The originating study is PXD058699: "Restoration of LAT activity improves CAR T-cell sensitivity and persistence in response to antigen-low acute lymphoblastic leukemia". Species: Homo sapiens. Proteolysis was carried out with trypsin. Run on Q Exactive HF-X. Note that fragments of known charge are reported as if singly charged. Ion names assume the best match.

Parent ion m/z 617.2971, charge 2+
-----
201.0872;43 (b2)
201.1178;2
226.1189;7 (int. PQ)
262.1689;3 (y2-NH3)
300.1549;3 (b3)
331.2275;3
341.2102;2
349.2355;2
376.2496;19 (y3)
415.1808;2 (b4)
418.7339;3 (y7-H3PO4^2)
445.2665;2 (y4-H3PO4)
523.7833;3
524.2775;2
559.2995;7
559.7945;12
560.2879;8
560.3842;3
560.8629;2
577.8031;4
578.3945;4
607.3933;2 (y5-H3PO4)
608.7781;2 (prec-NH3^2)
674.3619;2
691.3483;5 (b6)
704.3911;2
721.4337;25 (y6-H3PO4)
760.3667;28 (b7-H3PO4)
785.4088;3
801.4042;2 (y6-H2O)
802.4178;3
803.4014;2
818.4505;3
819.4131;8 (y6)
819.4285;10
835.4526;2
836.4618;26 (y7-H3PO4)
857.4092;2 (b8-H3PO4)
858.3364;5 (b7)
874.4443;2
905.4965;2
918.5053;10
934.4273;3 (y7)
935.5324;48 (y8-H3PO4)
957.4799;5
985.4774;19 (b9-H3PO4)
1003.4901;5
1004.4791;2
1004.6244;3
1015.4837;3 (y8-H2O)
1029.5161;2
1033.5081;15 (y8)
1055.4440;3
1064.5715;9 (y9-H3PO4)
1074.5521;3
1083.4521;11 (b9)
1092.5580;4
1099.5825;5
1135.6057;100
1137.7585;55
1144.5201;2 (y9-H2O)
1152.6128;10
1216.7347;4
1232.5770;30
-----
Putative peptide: AEVDNR[Label:13C(6)]S[Phospho]PQK[Label:2H(4)] (prob. 99%)
Chemical formula: C40[13C]6H75[2H]4N16O21P | Protein's organism: Homo sapiens | Measured neutral mass: 1232.580 Da | Order not shown by the fragments: A1-E2, N5-R6, P8-Q9